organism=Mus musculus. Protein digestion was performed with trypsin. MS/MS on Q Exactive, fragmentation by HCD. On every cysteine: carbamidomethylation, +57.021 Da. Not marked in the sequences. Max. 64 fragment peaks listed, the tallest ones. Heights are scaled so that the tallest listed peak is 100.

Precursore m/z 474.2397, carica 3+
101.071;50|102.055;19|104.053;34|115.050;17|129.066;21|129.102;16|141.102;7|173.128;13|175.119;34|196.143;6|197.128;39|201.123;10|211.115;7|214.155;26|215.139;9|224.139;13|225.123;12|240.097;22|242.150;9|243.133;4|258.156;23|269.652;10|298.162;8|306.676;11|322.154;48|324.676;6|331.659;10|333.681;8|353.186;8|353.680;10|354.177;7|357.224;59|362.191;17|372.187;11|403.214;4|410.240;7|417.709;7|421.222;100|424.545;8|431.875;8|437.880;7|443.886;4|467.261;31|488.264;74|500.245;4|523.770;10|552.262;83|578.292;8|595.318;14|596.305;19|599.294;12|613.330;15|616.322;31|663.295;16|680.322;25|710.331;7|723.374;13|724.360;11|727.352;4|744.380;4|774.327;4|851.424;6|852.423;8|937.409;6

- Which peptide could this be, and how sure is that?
  QLK[+114.0429]EQQMVM[+15.9949]R
Confidence in the match: 0.99

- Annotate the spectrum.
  {"421.222": "y3", "552.262": "y4", "488.264": "y4-CH4SO", "357.224": "y3-CH4SO", "101.071": "a1", "322.154": "y2", "175.119": "y1", "104.053": "immonium M", "616.322": "y5-CH4SO", "467.261": "b3-NH3", "214.155": "a2", "680.322": "y5", "258.156": "y2-CH4SO", "102.055": "immonium E", "596.305": "b4-NH3", "362.191": "b5-H2O 2+", "663.295": "y5-NH3", "613.330": "b4", "595.318": "b4-H2O", "224.139": "b2-H2O", "723.374": "b5-H2O", "225.123": "b2-NH3", "372.187": "int(K[+114.0429]E)", "724.360": "b5-NH3", "242.150": "b2", "852.423": "b6-NH3", "298.162": "b4-H2O 2+", "354.177": "int(K[+114.0429]E-H2O)", "211.115": "y3 2+", "403.214": "y3-H2O", "500.245": "int(K[+114.0429]EQ)", "744.380": "y6-CH4SO"}

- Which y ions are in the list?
  y1, y2, y3, y4 and y5.

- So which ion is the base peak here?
  The signal at m/z 421.222 corresponds to y3, namely the last 3 residues (VMR), charge 1+.

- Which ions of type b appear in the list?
  b2 and b4.